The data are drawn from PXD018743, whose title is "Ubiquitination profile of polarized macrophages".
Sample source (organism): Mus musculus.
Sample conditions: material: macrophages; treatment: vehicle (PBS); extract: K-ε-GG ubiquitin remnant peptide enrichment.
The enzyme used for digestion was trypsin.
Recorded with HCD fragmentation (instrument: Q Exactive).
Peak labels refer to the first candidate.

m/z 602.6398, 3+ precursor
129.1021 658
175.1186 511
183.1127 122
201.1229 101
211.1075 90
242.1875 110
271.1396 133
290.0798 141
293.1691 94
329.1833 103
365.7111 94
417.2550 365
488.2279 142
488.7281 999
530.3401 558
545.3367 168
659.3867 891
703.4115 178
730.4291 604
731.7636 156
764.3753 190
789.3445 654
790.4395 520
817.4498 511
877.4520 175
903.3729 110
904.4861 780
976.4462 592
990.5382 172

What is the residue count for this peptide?
Length: 14 residues.

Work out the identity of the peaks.
659.39 [y_4], 904.49 [y_7], 789.34 [b_6], 730.43 [y_5], 530.34 [y_3], 175.12 [y_1], 817.45 [y_6], 417.26 [y_2], 290.08 [int(EC[+57.0215])], 183.11 [int(LS-H2O)], 242.19 [b_2], 201.12 [int(LS)], 365.71 [y_5++]

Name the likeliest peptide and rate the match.
1. LKEEC[+57.0215]ELSSAELK[+114.0429]R (near certain, 98%)